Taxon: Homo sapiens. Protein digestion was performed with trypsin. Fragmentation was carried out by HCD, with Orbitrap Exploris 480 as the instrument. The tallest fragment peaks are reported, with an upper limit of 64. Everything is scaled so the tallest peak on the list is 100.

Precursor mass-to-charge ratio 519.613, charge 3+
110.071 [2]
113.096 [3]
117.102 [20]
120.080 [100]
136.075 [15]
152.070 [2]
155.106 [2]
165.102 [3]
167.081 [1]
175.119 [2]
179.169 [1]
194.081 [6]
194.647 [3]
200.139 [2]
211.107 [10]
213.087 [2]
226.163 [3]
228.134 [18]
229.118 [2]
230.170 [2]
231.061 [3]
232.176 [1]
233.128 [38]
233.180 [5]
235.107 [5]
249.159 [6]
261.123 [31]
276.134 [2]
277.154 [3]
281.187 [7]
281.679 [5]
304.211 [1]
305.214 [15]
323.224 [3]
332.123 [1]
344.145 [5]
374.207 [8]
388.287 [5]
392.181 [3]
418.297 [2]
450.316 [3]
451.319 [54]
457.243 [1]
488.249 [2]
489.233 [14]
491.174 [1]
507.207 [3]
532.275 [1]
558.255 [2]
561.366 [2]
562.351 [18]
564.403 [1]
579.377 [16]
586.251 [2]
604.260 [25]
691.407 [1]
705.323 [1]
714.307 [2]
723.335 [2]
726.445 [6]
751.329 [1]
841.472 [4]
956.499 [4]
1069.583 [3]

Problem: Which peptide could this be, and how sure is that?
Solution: VQPYLDDFQK(+304.21) (very high)

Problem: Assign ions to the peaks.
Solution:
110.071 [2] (?)
113.096 [3] (?)
117.102 [20] (?)
120.080 [100] (Imm-F)
136.075 [15] (Imm-Y)
152.070 [2] (?)
155.106 [2] (?)
165.102 [3] (?)
167.081 [1] (?)
175.119 [2] (?)
179.169 [1] (?)
194.081 [6] (?)
194.647 [3] (?)
200.139 [2] (a2+)
211.107 [10] (b2-NH3+)
213.087 [2] (?)
226.163 [3] (y1++)
228.134 [18] (b2+)
229.118 [2] (int. LD)
230.170 [2] (?)
231.061 [3] (int. DD)
232.176 [1] (?)
233.128 [38] (int. PY-CO)
233.180 [5] (?)
235.107 [5] (?)
249.159 [6] (int. YL-CO)
261.123 [31] (int. PY)
276.134 [2] (int. FQ)
277.154 [3] (int. YL)
281.187 [7] (?)
281.679 [5] (y2-NH3++)
304.211 [1] (?)
305.214 [15] (whole tag)
323.224 [3] (?)
332.123 [1] (?)
344.145 [5] (int. LDD)
374.207 [8] (int. PYL)
388.287 [5] (?)
392.181 [3] (int. YLD)
418.297 [2] (?)
450.316 [3] (?)
451.319 [54] (y1+)
457.243 [1] (?)
488.249 [2] (b4+)
489.233 [14] (int. PYLD)
491.174 [1] (?)
507.207 [3] (int. YLDD)
532.275 [1] (?)
558.255 [2] (?)
561.366 [2] (y2-H2O+)
562.351 [18] (y2-NH3+)
564.403 [1] (?)
579.377 [16] (y2+)
586.251 [2] (?)
604.260 [25] (int. PYLDD)
691.407 [1] (?)
705.323 [1] (?)
714.307 [2] (?)
723.335 [2] (?)
726.445 [6] (y3+)
751.329 [1] (int. PYLDDF)
841.472 [4] (y4+)
956.499 [4] (y5+)
1069.583 [3] (y6+)